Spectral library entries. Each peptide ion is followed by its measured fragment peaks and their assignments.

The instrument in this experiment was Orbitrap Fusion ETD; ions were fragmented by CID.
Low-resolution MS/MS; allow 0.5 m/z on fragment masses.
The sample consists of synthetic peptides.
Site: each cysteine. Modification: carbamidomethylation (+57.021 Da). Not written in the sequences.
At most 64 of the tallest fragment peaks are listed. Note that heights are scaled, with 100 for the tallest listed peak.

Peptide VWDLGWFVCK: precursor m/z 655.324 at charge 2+
- 211.04 | 5
- 258.11 | 9 (a(2))
- 286.03 | 25 (b(2))
- 296.20 | 4
- 302.07 | 3
- 307.05 | 14 (y(2))
- 324.15 | 11
- 401.04 | 38 (b(3))
- 401.96 | 5 (b(3) 13C)
- 406.17 | 14 (y(3))
- 423.17 | 8
- 486.16 | 10 (a(4))
- 493.73 | 5
- 511.24 | 11
- 514.15 | 17 (b(4))
- 518.96 | 4
- 519.67 | 12
- 520.32 | 30
- 522.21 | 8
- 550.34 | 7
- 552.39 | 8
- 553.24 | 44 (y(4))
- 554.16 | 10 (y(4) 13C)
- 560.36 | 7
- 570.04 | 4
- 571.19 | 17 (b(5))
- 572.23 | 4 (b(5) 13C)
- 598.61 | 16
- 599.32 | 14
- 605.69 | 19 (y(9)++)
- 610.29 | 4
- 611.22 | 4
- 618.37 | 4
- 623.20 | 4
- 626.66 | 73
- 627.36 | 70
- 633.41 | 5
- 637.31 | 16
- 638.24 | 6
- 646.04 | 34 (precursor-H2O++)
- 646.82 | 8
- 739.28 | 28 (y(5))
- 740.32 | 5 (y(5) 13C)
- 755.24 | 4
- 757.28 | 26 (b(6))
- 758.30 | 14 (b(6) 13C)
- 788.40 | 5
- 796.26 | 68 (y(6))
- 797.28 | 18 (y(6) 13C)
- 887.36 | 23
- 888.38 | 5
- 904.31 | 10 (b(7))
- 909.36 | 29 (y(7))
- 910.42 | 7 (y(7) 13C)
- 986.42 | 15
- 987.42 | 4
- 1003.40 | 15 (b(8))
- 1004.38 | 4 (b(8) 13C)
- 1024.38 | 100 (y(8))
- 1025.38 | 27 (y(8) 13C)
- 1034.37 | 3
- 1163.42 | 15 (b(9))
- 1164.38 | 5 (b(9) 13C)
- 1210.52 | 4 (y(9))
How sure: high, 99%

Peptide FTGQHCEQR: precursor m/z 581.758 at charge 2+
- 183.02 | 2
- 221.06 | 2 (a(2))
- 239.04 | 4
- 249.03 | 3 (b(2))
- 294.06 | 2
- 296.04 | 8
- 303.06 | 10 (y(2))
- 318.13 | 4
- 365.16 | 6
- 393.09 | 5
- 420.63 | 2
- 429.14 | 2 (y(6)++)
- 432.13 | 2 (y(3))
- 433.82 | 23
- 440.29 | 3
- 447.19 | 4
- 457.71 | 19 (y(7)++)
- 462.19 | 2
- 490.21 | 4
- 499.40 | 4
- 508.25 | 13 (y(8)++)
- 513.16 | 4
- 524.10 | 3
- 528.33 | 2
- 542.25 | 4
- 543.13 | 2
- 549.43 | 11
- 550.35 | 4
- 553.45 | 5
- 554.38 | 3
- 555.30 | 5
- 558.38 | 4
- 559.33 | 6
- 563.45 | 10
- 564.28 | 13
- 571.24 | 4 (b(5))
- 572.84 | 100 (precursor-H2O++)
- 575.00 | 2
- 592.19 | 10 (y(4))
- 640.16 | 4
- 672.25 | 8
- 673.17 | 4
- 715.26 | 4
- 729.28 | 15 (y(5))
- 730.21 | 3 (y(5) 13C)
- 731.09 | 2
- 769.30 | 14
- 770.26 | 9
- 844.26 | 6
- 845.31 | 3
- 860.27 | 9 (b(7))
- 861.21 | 3 (b(7) 13C)
- 866.33 | 6
- 867.33 | 3
- 870.34 | 4
- 914.30 | 7 (y(7))
- 923.35 | 10
- 924.34 | 6
- 935.43 | 3
- 988.32 | 3 (b(8))
- 1015.38 | 3 (y(8))
- 1016.30 | 4
- 1017.27 | 4
- 1065.40 | 2
How sure: high, 99%

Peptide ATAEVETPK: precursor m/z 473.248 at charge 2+
- 145.04 | 6 (a(2))
- 155.01 | 3 (b(2)-H2O)
- 173.04 | 20 (b(2))
- 201.06 | 6
- 226.10 | 10 (b(3)-H2O or y(2)-H2O)
- 244.16 | 12 (y(2) or b(3))
- 300.09 | 2
- 345.17 | 25 (y(3))
- 346.10 | 4
- 347.07 | 3
- 355.08 | 4 (b(4)-H2O)
- 373.13 | 13 (b(4))
- 386.15 | 2
- 387.16 | 15 (y(7)++)
- 387.79 | 5
- 393.04 | 2
- 394.14 | 7
- 400.41 | 3
- 401.42 | 5
- 424.47 | 3
- 428.31 | 3
- 430.12 | 3
- 433.72 | 5
- 436.19 | 3
- 437.56 | 9
- 438.21 | 10 (y(8)++)
- 441.24 | 3
- 442.32 | 7
- 444.25 | 6 (a(5))
- 445.18 | 6
- 448.15 | 8
- 449.12 | 5
- 451.21 | 3
- 452.23 | 4
- 454.20 | 17 (b(5)-H2O)
- 455.14 | 17
- 456.12 | 18 (y(4)-H2O)
- 457.19 | 4
- 458.21 | 2
- 461.03 | 7
- 461.89 | 4
- 464.18 | 100 (precursor-H2O++)
- 464.83 | 21
- 466.71 | 5
- 489.18 | 3
- 497.22 | 13
- 498.19 | 5
- 545.43 | 4
- 573.24 | 33 (y(5))
- 574.21 | 7 (y(5) 13C)
- 583.24 | 5 (b(6)-H2O)
- 593.95 | 3
- 600.49 | 4
- 601.19 | 17 (b(6))
- 602.14 | 4 (b(6) 13C)
- 609.57 | 9
- 628.23 | 3
- 653.17 | 10
- 658.20 | 3
- 684.21 | 5
- 702.31 | 32 (y(6))
- 703.28 | 7 (y(6) 13C)
- 773.30 | 89 (y(7))
- 774.28 | 25 (y(7) 13C)
How sure: high, 99%